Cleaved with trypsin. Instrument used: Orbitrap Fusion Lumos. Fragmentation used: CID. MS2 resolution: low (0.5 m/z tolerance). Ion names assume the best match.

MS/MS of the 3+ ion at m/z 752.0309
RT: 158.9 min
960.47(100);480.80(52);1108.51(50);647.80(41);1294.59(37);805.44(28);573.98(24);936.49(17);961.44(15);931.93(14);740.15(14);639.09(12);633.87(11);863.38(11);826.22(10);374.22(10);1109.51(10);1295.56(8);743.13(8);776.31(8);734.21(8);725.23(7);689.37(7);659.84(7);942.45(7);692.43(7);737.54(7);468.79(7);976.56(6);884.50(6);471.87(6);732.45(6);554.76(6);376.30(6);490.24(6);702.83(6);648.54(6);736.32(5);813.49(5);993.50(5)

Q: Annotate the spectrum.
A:
y3 +AQR	374.22
y6 +DSL	689.37
y7 +S	776.31
y8 +S	863.38
y9 +P	960.47
y9^2	480.80
y10^2 +W	573.98
y12^2 +GD	659.84
y13^2 +M	725.23
b4	692.43
b5 +I	805.44
b6 +M	936.49
b7 +G	993.50
b8 +D	1108.51
b8^2	554.76
b9 +W	1294.59
b9^2	647.80
b11^2 +PS	740.15
b14^2 +SDS	884.50
y9-H2O	942.45
y9-H2O^2	471.87
b9-H2O^2	639.09
b15-H2O^2	931.93
y9 isotope	961.44
b8 isotope	1109.51
b9 isotope	1295.56

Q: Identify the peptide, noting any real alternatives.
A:
- [+229.1629]-NSFNIMGDWPSSDSLAQR: 99%

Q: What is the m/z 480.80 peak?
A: m/z 480.80 is due to y9^2, that is, the last 9 residues (PSSDSLAQR), charge 2+.

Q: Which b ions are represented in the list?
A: b4, b5, b6, b7, b8, b9, b11 and b14.

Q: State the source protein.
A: NEDD4-binding protein 2 (N4BP2, Q86UW6), residues 877 to 894.